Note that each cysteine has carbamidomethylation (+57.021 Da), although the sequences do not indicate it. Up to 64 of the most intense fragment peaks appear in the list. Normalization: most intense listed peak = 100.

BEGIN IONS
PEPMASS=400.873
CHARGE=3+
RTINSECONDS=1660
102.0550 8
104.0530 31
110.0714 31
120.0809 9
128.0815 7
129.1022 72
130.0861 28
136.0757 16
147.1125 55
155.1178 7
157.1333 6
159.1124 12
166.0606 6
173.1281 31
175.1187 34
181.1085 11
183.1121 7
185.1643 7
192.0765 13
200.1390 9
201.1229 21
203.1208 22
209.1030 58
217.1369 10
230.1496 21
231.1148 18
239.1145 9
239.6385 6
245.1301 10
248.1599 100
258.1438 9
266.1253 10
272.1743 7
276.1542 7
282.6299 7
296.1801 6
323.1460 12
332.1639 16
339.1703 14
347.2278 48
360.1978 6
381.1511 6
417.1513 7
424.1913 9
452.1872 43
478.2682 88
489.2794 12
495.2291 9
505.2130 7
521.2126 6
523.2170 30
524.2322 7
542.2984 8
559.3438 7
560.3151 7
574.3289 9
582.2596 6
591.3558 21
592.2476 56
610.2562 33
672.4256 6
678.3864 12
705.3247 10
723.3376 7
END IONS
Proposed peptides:
- AHGGEASIMVTK	confident
Calculated monoisotopic mass: 1199.5969 Da | Explained intensity: 77% | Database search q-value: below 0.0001 | Protein match: mannose-1-phosphate guanylyltransferase (AXG93_4893s1040, A0A176WHS8) | Residues: 127-138 | Taxon: Marchantia polymorpha | Precursor neutral mass: 1199.597 Da | Stretches of unproven order: A1-H2
Fragment ions:
147.1125  y1
248.1599  y2
347.2278  y3
478.2682  y4
239.6385  y4^2
591.3558  y5
296.1801  y5^2
678.3864  y6
209.1030  b2
266.1253  b3
323.1460  b4
452.1872  b5
610.2562  b7
723.3376  b8
129.1022  y1-H2O
130.0861  y1-NH3
230.1496  y2-H2O
574.3289  y5-NH3
505.2130  b6-H2O
592.2476  b7-H2O
705.3247  b8-H2O
181.1085  a2
424.1913  a5
582.2596  a7
173.1281  int. SI-CO
183.1121  int. SI-H2O
201.1229  int. SI
203.1208  int. MV-CO
217.1369  int. IM-CO
231.1148  int. MV
245.1301  int. IM
332.1639  int. SIM
381.1511  int. HGGE
102.0550  immonium E
104.0530  immonium M
110.0714  immonium H

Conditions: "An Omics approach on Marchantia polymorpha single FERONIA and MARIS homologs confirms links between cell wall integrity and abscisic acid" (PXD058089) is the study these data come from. The sample was taken from Marchantia polymorpha. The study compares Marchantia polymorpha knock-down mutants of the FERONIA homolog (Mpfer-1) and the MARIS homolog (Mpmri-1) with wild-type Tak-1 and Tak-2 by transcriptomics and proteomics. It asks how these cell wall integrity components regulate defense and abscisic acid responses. Digestion enzyme: trypsin. Fragmentation by HCD; spectra measured on Q Exactive Plus.